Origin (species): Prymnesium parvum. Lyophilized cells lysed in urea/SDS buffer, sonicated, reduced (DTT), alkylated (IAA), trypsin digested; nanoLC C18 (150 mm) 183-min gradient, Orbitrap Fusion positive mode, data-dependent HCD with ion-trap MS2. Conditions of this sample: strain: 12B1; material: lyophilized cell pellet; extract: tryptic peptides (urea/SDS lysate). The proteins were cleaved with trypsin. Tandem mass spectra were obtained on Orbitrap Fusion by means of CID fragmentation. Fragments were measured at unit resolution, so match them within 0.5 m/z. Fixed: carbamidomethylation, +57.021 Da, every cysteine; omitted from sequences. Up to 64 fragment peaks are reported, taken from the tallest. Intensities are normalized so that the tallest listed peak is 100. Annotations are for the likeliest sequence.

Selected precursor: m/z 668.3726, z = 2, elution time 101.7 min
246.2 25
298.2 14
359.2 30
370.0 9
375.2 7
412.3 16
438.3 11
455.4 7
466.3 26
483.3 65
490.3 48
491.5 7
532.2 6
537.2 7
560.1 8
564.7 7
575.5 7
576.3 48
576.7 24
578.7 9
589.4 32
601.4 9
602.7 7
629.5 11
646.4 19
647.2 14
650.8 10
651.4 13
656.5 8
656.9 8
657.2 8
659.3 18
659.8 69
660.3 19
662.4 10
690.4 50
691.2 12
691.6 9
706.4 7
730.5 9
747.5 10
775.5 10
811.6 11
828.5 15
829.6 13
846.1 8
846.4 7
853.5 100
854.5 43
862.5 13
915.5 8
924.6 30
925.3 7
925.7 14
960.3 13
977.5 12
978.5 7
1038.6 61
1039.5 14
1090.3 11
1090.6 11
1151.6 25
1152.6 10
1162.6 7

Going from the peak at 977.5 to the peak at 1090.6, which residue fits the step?
They sit 113.1 apart, and that matches leucine or isoleucine (L/I) (residue mass 113.1).

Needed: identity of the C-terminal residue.
That is arginine (R).

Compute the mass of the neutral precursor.
That works out to 1334.731 Da: (m/z − 1.00728) × 2.

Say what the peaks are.
246.2: y2 +AR | 359.2: y3 +L | 490.3: y4 +M | 589.4: y5 +V | 690.4: y6 +T | 853.5: y7 +Y | 924.6: y8 +A | 1038.6: y9 +N | 1151.6: y10 +L | 576.3: y10++ | 298.2: b3 +ALL | 412.3: b4 +N | 483.3: b5 +A | 646.4: b6 +Y | 747.5: b7 +T | 846.4: b8 +V | 977.5: b9 +M | 1090.6: b10 +L | 466.3: b5-NH3 | 730.5: b7-NH3 | 828.5: b8-H2O | 455.4: a5 | 659.8: parent-H2O++ | 691.2: y6 13C | 854.5: y7 13C | 978.5: b9 13C | 1039.5: y9 13C | 1152.6: y10 13C

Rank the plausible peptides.
ALLNAYTVMLAR (99%)

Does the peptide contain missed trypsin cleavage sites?
No missed sites.

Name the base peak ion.
m/z 853.5 is labelled y7, which refers to the last 7 residues (YTVMLAR), charge 1+.

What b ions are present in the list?
b3, b4, b5, b6, b7, b8, b9 and b10.